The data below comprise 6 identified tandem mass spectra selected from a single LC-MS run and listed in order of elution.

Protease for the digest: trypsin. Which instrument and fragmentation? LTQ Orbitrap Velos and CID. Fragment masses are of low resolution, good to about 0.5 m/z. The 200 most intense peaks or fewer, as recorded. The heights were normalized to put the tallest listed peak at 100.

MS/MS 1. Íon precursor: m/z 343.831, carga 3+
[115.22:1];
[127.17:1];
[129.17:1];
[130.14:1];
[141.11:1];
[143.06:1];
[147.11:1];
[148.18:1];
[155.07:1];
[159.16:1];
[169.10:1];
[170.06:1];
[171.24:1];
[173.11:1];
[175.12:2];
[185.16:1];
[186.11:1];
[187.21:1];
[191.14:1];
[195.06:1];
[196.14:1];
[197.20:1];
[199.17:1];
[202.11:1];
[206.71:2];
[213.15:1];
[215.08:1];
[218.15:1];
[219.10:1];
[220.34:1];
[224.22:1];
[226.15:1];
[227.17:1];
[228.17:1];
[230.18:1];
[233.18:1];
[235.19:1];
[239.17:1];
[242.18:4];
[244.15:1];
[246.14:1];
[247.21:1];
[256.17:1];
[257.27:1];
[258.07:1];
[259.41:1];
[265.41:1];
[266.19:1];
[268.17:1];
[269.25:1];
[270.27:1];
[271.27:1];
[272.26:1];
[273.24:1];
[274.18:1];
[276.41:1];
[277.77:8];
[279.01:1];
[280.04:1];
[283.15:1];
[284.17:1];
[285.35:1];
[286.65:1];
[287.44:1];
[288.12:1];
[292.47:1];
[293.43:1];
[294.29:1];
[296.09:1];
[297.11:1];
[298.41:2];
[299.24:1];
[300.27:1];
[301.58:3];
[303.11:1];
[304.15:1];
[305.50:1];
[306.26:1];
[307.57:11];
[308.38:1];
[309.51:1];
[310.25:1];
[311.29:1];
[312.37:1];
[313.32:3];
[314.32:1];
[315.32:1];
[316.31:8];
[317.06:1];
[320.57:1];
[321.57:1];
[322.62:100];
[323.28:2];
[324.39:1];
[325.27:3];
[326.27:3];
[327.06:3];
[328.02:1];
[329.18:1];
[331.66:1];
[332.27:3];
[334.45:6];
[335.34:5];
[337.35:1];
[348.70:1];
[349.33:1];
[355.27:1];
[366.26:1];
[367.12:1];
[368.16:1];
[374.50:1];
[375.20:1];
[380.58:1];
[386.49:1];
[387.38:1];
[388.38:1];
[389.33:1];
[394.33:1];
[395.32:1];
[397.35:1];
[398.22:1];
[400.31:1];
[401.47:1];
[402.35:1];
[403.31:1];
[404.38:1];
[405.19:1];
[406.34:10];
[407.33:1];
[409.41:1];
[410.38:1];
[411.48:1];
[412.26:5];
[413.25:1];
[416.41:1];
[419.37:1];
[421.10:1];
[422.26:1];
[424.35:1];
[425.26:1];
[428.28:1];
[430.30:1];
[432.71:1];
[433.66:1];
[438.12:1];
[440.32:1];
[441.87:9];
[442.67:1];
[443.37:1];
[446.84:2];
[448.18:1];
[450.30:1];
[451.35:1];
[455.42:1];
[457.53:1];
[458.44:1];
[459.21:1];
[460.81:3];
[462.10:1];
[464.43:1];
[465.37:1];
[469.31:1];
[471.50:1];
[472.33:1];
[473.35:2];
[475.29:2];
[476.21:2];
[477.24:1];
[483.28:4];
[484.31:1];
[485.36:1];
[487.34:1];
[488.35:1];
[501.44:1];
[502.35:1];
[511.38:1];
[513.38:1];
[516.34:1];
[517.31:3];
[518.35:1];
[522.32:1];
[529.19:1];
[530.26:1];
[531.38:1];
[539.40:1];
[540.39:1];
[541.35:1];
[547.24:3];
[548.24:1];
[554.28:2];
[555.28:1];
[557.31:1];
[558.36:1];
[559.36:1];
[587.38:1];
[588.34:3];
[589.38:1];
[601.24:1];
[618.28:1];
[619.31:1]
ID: M(+15.99)ADAAAAAGHK - 99%
PTMs: oxidation on M1
Order not fixed by the main ion series: D3-A4, A8-K11
Matched peaks: 242.18 y5++ | 277.77 y6++ | 313.32 y7++ | 323.28 y3-H2O | 406.34 y9++ | 412.26 y4 | 413.25 y4 13C | 441.87 y10++ | 483.28 y5 | 484.31 y5 13C | 547.24 b6 | 548.24 b6 13C | 554.28 y6 | 555.28 y6 13C

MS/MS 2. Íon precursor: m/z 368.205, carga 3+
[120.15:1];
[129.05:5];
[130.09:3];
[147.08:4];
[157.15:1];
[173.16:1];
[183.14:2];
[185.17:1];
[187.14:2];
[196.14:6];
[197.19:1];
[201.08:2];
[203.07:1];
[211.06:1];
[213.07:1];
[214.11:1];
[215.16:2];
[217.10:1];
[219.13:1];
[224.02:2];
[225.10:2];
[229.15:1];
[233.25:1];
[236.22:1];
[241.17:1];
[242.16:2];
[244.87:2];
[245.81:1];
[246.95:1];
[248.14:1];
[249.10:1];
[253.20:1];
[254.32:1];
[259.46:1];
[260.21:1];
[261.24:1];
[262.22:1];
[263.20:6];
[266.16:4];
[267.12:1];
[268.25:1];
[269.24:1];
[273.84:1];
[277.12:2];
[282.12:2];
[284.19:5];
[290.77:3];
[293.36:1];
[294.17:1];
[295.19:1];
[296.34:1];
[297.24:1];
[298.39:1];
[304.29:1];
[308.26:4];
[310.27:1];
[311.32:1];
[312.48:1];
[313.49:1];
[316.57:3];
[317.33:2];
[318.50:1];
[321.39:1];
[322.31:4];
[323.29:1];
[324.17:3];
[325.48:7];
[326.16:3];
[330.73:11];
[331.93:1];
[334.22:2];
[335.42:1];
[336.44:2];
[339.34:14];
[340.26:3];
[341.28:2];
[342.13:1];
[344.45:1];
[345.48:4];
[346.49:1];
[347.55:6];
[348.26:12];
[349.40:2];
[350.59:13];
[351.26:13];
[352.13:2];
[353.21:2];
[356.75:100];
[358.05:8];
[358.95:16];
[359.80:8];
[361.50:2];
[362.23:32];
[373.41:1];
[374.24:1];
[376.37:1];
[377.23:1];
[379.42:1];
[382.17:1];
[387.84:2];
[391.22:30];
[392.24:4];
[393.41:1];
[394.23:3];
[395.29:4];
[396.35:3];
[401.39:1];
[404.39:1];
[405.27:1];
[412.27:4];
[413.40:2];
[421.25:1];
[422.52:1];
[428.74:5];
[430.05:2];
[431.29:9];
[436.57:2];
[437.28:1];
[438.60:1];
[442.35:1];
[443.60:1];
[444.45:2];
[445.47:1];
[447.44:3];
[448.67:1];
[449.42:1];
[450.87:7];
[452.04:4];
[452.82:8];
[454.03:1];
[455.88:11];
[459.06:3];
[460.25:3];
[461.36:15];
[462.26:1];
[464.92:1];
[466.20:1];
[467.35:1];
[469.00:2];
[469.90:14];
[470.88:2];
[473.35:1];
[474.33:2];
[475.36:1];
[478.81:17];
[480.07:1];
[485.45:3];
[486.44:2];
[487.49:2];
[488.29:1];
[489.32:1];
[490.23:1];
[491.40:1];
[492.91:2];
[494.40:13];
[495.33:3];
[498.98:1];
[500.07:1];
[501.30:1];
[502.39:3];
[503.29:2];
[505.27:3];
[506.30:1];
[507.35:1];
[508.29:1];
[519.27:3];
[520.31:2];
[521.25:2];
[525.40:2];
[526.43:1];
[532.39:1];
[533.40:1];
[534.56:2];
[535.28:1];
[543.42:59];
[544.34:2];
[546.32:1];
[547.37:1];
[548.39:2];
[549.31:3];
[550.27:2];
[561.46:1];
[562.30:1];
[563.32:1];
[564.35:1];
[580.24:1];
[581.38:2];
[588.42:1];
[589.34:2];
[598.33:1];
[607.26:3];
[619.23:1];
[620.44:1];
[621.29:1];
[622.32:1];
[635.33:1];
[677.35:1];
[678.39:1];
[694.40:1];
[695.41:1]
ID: QIKNNNPFK - 90%
PTMs: none
Order not fixed by the main ion series: Q1-I2, K3-N5, P7-F8
Matched peaks: 147.08 y1 | 242.16 b2 | 356.75 b6++ | 362.23 prec-H2O+++ | 391.22 y3 | 392.24 y3 13C | 431.29 y7++ | 469.90 b8-H2O++ | 478.81 b8++ | 505.27 y4

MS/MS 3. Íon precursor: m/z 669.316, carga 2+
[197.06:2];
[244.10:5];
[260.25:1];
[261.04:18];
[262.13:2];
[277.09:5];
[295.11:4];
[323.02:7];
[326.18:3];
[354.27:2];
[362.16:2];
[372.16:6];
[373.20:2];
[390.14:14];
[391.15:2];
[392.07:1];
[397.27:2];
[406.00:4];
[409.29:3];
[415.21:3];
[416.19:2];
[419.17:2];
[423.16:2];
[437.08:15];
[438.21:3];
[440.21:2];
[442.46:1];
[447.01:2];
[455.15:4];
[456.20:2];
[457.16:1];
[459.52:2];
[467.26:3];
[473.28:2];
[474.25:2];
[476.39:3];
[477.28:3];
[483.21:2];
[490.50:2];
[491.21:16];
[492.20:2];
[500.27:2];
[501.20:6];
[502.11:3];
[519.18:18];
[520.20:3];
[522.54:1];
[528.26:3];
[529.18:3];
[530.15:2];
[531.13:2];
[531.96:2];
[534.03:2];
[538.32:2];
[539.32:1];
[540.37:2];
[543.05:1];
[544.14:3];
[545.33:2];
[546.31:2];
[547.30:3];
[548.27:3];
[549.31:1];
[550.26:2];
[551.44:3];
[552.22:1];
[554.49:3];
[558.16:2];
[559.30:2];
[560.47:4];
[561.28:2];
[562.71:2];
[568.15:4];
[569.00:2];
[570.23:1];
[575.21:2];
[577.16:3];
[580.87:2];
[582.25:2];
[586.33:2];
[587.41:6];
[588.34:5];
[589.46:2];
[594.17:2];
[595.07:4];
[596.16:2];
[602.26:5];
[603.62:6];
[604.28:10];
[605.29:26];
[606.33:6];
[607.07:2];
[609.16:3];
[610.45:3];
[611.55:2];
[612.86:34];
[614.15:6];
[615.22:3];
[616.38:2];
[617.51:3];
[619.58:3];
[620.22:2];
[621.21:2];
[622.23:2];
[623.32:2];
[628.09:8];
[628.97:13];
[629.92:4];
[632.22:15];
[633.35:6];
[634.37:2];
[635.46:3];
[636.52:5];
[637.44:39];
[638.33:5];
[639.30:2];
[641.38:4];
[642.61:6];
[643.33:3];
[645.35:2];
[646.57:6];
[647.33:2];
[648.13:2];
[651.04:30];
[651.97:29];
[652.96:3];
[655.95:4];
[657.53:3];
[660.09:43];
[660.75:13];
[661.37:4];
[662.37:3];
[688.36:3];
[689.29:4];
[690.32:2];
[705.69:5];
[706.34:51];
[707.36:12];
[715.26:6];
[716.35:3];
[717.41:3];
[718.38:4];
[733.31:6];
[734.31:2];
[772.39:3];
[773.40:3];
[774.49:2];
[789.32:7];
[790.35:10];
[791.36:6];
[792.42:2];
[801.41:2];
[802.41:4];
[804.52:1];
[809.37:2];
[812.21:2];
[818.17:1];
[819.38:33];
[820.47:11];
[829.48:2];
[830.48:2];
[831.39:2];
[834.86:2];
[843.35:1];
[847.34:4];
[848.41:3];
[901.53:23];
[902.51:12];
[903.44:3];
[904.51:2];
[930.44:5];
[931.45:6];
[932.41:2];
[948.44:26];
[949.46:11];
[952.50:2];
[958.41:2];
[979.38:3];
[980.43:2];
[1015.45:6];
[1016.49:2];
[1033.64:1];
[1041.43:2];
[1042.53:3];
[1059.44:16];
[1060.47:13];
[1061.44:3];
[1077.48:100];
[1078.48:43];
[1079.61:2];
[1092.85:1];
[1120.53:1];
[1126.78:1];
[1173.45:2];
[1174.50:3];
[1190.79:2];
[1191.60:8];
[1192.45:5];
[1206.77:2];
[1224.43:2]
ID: LM(+15.99)EELTNTENK - 99%
PTMs: oxidation on M2
Order not fixed by the main ion series: T8-N10
Matched peaks: 261.04 y2 or b2 | 390.14 y3 or b3 | 491.21 y4 | 492.20 y4 13C | 501.20 b4-H2O | 519.18 b4 | 520.20 b4 13C | 605.29 y5 | 606.33 y5 13C | 612.86 y10++ | 632.22 b5 | 633.35 b5 13C | 660.09 prec-H2O++ | 689.29 y6-NH3 | 690.32 y6-NH3 13C | 706.34 y6 | 707.36 y6 13C | 715.26 b6-H2O | 716.35 b6-H2O 13C | 733.31 b6 | 734.31 b6 13C | 801.41 y7-H2O | 802.41 y7-NH3 | 819.38 y7 | 820.47 y7 13C | 847.34 b7 | 948.44 y8 or b8 | 1059.44 b9-H2O or y9-H2O | 1077.48 y9 | 1078.48 y9 13C | 1174.50 b10-NH3 | 1191.60 b10 | 1192.45 b10 13C

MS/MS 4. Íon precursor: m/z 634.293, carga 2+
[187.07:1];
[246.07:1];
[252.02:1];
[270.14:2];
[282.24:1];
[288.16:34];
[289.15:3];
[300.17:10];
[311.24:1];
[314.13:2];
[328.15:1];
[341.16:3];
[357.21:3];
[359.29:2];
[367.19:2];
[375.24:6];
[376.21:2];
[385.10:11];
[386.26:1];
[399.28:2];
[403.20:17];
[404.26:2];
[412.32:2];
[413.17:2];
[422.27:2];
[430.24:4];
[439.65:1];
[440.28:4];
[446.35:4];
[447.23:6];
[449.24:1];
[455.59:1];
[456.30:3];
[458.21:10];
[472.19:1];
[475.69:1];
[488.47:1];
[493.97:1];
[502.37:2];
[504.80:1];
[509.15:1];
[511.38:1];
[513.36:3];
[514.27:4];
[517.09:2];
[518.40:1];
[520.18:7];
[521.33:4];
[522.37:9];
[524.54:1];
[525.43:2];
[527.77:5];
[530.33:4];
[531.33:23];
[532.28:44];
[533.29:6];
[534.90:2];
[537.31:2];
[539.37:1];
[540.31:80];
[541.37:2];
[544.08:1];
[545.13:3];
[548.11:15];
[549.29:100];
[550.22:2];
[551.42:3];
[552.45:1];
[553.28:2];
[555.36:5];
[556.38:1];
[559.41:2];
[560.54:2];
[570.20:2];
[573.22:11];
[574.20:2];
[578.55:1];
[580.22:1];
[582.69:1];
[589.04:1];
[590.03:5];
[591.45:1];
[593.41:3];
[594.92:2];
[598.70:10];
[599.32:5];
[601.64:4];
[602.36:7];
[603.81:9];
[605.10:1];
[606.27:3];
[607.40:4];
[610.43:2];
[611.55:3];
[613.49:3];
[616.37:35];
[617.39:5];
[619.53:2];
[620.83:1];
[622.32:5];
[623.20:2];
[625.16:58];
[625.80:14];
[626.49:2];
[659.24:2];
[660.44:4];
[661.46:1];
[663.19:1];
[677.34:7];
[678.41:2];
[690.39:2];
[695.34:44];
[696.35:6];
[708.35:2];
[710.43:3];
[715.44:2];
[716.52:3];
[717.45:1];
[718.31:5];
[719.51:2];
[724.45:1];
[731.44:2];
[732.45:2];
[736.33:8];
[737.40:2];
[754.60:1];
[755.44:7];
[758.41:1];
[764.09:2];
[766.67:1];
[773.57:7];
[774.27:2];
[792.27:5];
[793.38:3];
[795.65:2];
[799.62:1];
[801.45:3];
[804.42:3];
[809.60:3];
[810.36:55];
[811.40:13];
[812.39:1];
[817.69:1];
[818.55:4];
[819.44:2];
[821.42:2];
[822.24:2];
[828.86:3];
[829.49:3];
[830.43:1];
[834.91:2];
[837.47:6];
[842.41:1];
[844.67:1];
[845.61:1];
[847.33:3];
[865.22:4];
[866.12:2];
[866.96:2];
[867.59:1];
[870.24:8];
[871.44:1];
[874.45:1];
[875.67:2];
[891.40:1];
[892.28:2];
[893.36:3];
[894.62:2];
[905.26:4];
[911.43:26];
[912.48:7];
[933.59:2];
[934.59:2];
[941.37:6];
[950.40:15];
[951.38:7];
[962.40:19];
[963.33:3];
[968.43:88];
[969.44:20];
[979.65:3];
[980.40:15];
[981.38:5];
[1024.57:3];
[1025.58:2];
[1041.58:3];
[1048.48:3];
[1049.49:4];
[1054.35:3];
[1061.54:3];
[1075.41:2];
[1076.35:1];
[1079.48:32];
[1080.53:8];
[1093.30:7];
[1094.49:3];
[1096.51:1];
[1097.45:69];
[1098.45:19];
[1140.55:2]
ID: AVEGTDYEDLR - 99%
PTMs: none
Order not fixed by the main ion series: L10-R11
Matched peaks: 288.16 y2 | 300.17 b3 | 357.21 b4 | 403.20 y3 | 404.26 y3 13C | 440.28 b5-H2O | 458.21 b5 | 514.27 y4-H2O | 532.28 y4 | 533.29 y4 13C | 549.29 y9++ | 573.22 b6 | 574.20 b6 13C | 598.70 y10++ | 625.16 prec-H2O++ | 677.34 y5-H2O | 678.41 y5-H2O 13C | 695.34 y5 | 696.35 y5 13C | 718.31 b7-H2O | 719.51 b7-H2O 13C | 736.33 b7 | 737.40 b7 13C | 810.36 y6 | 811.40 y6 13C | 847.33 b8-H2O | 893.36 y7-H2O | 911.43 y7 | 912.48 y7 13C | 950.40 y8-H2O | 962.40 b9-H2O | 963.33 b9-H2O 13C | 968.43 y8 | 969.44 y8 13C | 980.40 b9 | 981.38 b9 13C | 1075.41 b10-H2O | 1076.35 b10-H2O 13C | 1097.45 y9 | 1098.45 y9 13C

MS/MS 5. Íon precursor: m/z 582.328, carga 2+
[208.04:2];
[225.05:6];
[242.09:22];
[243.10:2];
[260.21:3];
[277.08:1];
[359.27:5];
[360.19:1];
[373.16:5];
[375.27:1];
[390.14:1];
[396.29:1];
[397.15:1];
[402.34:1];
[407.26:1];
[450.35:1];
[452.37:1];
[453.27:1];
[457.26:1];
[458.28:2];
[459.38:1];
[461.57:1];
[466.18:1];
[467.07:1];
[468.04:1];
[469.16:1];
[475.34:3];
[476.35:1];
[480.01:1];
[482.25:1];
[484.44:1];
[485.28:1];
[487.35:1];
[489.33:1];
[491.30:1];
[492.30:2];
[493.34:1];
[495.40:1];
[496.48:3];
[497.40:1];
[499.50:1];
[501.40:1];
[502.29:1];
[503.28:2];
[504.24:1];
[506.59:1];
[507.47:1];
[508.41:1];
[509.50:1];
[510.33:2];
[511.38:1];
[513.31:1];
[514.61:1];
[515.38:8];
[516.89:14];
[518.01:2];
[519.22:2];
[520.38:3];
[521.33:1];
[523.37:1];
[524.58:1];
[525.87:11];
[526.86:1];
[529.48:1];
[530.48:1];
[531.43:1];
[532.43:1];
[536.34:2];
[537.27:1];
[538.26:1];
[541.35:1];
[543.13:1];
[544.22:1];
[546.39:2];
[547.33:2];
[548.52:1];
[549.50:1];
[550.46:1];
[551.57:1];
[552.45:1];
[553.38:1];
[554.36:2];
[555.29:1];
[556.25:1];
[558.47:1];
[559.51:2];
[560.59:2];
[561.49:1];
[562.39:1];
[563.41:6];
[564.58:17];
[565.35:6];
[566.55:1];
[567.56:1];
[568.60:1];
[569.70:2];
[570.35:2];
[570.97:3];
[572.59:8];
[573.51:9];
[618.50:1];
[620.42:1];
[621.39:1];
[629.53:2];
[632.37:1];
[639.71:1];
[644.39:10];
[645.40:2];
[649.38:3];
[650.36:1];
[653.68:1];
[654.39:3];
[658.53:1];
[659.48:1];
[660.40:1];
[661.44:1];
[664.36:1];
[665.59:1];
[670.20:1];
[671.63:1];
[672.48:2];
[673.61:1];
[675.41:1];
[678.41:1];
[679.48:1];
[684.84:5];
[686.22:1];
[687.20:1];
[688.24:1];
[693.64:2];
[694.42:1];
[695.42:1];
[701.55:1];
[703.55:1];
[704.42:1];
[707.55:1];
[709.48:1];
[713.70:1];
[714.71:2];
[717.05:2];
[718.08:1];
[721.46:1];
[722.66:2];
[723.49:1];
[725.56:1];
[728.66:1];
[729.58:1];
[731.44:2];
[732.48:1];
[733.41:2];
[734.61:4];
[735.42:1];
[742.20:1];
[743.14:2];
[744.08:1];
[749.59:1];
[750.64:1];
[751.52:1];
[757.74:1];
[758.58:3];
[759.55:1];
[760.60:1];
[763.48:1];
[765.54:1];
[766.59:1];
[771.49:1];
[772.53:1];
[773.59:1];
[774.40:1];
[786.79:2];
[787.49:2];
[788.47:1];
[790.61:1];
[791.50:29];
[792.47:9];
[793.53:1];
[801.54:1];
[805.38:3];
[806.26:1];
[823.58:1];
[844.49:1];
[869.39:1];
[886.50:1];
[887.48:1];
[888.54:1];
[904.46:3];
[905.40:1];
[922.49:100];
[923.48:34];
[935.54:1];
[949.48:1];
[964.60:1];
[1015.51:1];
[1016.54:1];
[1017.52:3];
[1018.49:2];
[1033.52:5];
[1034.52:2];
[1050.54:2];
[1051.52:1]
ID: IQMFEGVVIK - 99%
PTMs: none
Order not fixed by the main ion series: G6-V7
Matched peaks: 225.05 b2-NH3 | 242.09 b2 | 260.21 y2 | 359.27 y3 | 360.19 y3 13C | 373.16 b3 | 515.38 y5 | 516.89 y9-H2O++ | 520.38 b4 | 521.33 b4 13C | 525.87 y9++ | 573.51 prec-H2O++ | 644.39 y6 | 645.40 y6 13C | 649.38 b5 | 650.36 b5 13C | 787.49 b7-H2O | 788.47 b7-H2O 13C | 791.50 y7 | 792.47 y7 13C | 805.38 b7 | 806.26 b7 13C | 922.49 y8 | 923.48 y8 13C | 1017.52 b9 | 1018.49 b9 13C | 1033.52 y9-NH3 | 1034.52 y9-NH3 13C

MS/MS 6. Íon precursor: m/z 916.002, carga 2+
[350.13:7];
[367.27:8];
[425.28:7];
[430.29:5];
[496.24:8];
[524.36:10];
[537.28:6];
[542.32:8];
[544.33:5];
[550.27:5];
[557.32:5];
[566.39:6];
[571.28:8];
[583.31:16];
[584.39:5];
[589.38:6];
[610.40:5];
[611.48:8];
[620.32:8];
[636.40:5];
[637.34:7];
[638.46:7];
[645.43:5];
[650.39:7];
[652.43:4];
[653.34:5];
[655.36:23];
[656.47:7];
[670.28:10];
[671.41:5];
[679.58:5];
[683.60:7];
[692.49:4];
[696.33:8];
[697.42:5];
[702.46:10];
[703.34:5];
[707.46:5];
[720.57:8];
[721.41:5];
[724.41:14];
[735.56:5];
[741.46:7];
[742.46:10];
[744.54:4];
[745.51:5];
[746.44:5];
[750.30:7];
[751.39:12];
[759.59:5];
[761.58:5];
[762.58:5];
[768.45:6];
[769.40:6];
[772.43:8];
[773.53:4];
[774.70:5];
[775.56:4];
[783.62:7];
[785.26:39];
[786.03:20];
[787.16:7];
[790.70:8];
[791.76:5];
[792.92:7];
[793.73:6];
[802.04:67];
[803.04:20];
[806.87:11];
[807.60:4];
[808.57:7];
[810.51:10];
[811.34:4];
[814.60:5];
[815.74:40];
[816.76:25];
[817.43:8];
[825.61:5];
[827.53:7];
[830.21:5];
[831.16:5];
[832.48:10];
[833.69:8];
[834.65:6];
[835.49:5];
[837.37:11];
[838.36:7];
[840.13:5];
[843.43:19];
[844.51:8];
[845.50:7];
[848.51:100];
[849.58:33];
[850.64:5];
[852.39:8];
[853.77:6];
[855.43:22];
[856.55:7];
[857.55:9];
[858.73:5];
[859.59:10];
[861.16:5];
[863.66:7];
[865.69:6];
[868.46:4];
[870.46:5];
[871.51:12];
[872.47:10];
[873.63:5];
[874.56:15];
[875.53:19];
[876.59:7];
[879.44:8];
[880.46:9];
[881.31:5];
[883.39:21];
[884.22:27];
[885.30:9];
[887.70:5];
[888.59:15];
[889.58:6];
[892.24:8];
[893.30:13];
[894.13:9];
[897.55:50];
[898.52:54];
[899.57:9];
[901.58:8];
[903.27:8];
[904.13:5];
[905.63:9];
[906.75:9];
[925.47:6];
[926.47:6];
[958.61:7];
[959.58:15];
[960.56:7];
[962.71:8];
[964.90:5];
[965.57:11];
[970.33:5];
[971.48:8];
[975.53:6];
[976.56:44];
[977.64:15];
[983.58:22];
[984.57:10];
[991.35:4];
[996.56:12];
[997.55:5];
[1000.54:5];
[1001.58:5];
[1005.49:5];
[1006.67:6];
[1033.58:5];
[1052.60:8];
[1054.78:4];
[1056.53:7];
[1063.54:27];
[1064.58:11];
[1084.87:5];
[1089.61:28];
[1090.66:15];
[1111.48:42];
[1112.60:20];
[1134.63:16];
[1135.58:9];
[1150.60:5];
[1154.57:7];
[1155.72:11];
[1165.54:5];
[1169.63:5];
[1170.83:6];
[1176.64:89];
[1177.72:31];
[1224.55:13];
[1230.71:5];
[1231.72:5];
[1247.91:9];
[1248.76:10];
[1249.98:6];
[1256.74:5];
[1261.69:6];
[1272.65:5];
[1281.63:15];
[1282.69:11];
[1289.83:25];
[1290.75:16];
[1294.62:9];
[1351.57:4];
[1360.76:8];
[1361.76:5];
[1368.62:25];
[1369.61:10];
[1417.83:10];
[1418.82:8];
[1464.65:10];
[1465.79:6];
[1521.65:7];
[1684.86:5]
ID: GQDLGAISLQPTLGIGYK - 99%
PTMs: none
Order not fixed by the main ion series: G1-L4, G14-I15, G16-Y17
Matched peaks: 367.27 y3 | 524.36 b6-H2O | 537.28 y5 | 542.32 b6 | 637.34 b7-H2O | 650.39 y6 | 655.36 b7 | 656.47 b7 13C | 724.41 b8-H2O | 742.46 b8 | 751.39 y7 | 837.37 b9-H2O | 848.51 y8 | 849.58 y8 13C | 855.43 b9 | 856.55 b9 13C | 958.61 y9-H2O | 959.58 y9-NH3 | 960.56 y9-NH3 13C | 965.57 b10-H2O | 976.56 y9 | 977.64 y9 13C | 983.58 b10 | 984.57 b10 13C | 1052.60 a11 | 1063.54 b11-NH3 | 1064.58 b11-NH3 13C | 1089.61 y10 | 1090.66 y10 13C | 1176.64 y11 | 1177.72 y11 13C | 1289.83 y12 | 1290.75 y12 13C | 1294.62 b13 | 1360.76 y13 | 1361.76 y13 13C | 1417.83 y14 | 1418.82 y14 13C | 1684.86 b17